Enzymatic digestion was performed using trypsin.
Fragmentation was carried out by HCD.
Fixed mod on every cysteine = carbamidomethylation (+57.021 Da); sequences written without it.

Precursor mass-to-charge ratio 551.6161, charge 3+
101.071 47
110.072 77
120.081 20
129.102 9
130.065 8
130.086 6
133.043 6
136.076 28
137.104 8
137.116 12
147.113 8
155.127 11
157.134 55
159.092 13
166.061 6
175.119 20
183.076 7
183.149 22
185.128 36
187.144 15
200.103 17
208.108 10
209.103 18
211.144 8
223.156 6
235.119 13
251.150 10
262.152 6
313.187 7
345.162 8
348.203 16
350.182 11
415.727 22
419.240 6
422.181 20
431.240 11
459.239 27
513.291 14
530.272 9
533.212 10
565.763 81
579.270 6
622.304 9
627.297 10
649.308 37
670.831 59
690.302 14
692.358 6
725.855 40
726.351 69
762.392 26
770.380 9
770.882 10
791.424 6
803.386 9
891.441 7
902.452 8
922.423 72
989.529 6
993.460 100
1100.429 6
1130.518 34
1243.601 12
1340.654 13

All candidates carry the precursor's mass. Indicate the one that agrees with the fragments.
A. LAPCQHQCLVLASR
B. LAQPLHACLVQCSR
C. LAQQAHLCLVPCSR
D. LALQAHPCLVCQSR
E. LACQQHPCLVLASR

(B)
Tally of matched b and y ions: 4 for A, 16 for B, 8 for C, 8 for D and 5 for E.

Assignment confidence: confident
Peak identities: y1 at 175.119 | y2 at 262.152 | y3 at 422.181 | y5 at 649.308 | y6 at 762.392 | y7 at 922.423 | y8 at 993.460 | y9 at 1130.518 | y9++ at 565.763 | y10 at 1243.601 | y10++ at 622.304 | y11 at 1340.654 | y11++ at 670.831 | y13++ at 770.380 | b2 at 185.128 | b3 at 313.187 | y4-NH3 at 533.212 | y12-H2O++ at 725.855 | y12-NH3++ at 726.351 | a2 at 157.134 | PL-CO internal at 183.149 | AQ internal at 200.103 | HA internal at 209.103 | PL internal at 211.144 | LH-CO internal at 223.156 | LH internal at 251.150 | PLH internal at 348.203 | PLHA internal at 419.240 | PLHAC internal at 579.270 | PLHACL internal at 692.358 | Q immonium at 101.071 | H immonium at 110.072 | C(cam) immonium at 133.043 | y13++ isotope at 770.882